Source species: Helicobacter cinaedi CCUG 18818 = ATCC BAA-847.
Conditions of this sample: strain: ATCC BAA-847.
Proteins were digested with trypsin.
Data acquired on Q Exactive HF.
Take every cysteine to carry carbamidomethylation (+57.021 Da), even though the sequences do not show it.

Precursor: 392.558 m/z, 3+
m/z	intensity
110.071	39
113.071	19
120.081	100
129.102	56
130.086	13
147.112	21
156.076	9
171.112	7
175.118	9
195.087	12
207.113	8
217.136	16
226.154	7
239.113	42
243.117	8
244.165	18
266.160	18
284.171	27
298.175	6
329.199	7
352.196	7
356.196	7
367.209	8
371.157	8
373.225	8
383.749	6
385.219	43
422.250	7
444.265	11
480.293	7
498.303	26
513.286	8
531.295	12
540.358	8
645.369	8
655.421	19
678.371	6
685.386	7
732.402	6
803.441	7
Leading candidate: KMLASFITHK
Estimated confidence: almost certain, 99%
Lower-ranked matches: n/a
Formula: C54H90N14O13S; Matched intensity: 73%; Cleavages seen: 7 of 9; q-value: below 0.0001; From protein: Ferrochelatase (hemH, A0AAI8QG55); Protein positions: 33-42; Taxon: Helicobacter cinaedi; Residues whose order the peaks leave open: K1-L3
Assignments: 110.071: immonium H, 120.081: immonium F, 129.102: y1-18, 130.086: y1-17, 147.112: y1, 239.113: int(TH), 243.117: b2-17, 266.160: y2-18, 284.171: y2, 352.196: int(ITH), 356.196: b3-17, 367.209: y3-18, 373.225: b3, 385.219: y3, 444.265: b4, 480.293: y4-18, 498.303: y4, 513.286: b5-18, 531.295: b5, 645.369: y5, 732.402: y6, 803.441: y7